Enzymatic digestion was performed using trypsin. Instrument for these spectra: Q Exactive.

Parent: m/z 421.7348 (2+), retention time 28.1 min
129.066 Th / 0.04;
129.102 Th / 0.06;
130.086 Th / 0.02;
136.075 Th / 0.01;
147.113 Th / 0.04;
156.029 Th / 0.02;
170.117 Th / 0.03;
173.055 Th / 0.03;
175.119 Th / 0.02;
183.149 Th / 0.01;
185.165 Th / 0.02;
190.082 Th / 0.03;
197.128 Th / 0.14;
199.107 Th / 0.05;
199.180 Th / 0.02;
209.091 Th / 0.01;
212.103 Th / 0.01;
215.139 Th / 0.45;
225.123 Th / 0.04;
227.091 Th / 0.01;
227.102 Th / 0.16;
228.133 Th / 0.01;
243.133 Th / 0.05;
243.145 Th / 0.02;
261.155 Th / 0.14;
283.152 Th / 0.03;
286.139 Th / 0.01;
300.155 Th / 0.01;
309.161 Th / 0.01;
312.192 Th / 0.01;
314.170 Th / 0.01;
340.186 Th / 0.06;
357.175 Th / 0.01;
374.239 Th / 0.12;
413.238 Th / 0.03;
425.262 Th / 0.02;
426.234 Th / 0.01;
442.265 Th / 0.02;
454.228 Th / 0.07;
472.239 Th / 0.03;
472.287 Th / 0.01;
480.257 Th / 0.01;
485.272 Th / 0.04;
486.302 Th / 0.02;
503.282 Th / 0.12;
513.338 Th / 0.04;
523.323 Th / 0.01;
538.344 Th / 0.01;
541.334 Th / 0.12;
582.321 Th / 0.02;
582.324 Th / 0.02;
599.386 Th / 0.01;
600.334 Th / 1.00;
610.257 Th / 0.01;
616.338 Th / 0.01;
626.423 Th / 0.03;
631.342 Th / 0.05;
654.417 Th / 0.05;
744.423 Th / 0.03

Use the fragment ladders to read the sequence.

A neutral mass of 841.455 Da follows from the precursor at m/z 421.7348 with charge 2+.

Here is the y series, read from the C-terminus and starting from water plus a proton (19.018):
y1 147.113: +128.095 = K
y2 261.155: +114.042 = N
y3 374.239: +113.084 = L/I
y4 503.282: +129.043 = E
y5 600.334: +97.052 = P
The whole peptide (MH+) lies 242.13 above the last y ion, matching a gap that could be E + L/I, or K + N

b series, N-terminal end first, starting from the mass of a proton (1.007):
b2 243.133: +242.126 = a gap that could be E + L/I, or K + N
b3 340.186: +97.053 = P

Reading, N- to C-terminus: <242.126>PELNK (unresolved stretches are given as masses). I and L are not distinguished.

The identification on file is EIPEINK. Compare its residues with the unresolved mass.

EI accounts for the 242.126 gap (calc. 242.127).
Peptide mass: 841.455 Da (calculated).

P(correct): 0.99
Annotation: y5 = 600.334; a2 = 215.139; PE internal = 227.102; y2 = 261.155; y4 = 503.282; y3 = 374.239; PEIN internal = 454.228; y1-H2O = 129.102; b3 = 340.186; b2 = 243.133; PE-CO internal = 199.107; b2-H2O = 225.123; y1 = 147.113; y4-H2O = 485.272; y1-NH3 = 130.086; y5-H2O = 582.324; y2-H2O = 243.145; a3 = 312.192; IN internal = 228.133; EIN internal = 357.175; PE-H2O internal = 209.091